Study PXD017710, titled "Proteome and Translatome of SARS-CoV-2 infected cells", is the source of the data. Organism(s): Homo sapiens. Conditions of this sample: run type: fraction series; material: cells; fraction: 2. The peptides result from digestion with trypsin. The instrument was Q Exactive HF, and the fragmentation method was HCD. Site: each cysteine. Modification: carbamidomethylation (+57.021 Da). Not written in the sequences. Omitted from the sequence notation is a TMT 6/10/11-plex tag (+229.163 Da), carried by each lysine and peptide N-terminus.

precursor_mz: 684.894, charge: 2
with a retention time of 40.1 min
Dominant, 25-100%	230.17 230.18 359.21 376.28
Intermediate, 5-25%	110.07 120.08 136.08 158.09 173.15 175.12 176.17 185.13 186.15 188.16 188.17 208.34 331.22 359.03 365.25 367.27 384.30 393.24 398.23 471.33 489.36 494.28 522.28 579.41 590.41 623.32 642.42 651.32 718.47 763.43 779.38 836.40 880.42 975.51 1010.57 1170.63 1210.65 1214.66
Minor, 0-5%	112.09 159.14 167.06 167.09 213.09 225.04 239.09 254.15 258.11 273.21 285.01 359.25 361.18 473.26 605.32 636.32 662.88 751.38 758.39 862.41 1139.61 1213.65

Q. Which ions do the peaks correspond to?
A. 376.28 (y1) | 489.36 (y2) | 590.41 (y3) | 718.47 (y4) | 1010.57 (y6) | 359.21 (b1) | 522.28 (b2) | 651.32 (b3) | 779.38 (b4) | 880.42 (b5) | 359.25 (y1-NH3) | 862.41 (b5-H2O) | 331.22 (a1) | 494.28 (a2) | 623.32 (a3) | 751.38 (a4) | 136.08 (Imm-Y) | 230.17 (cleaved tag)

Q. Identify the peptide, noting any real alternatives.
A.
  EYEQTLK (99%)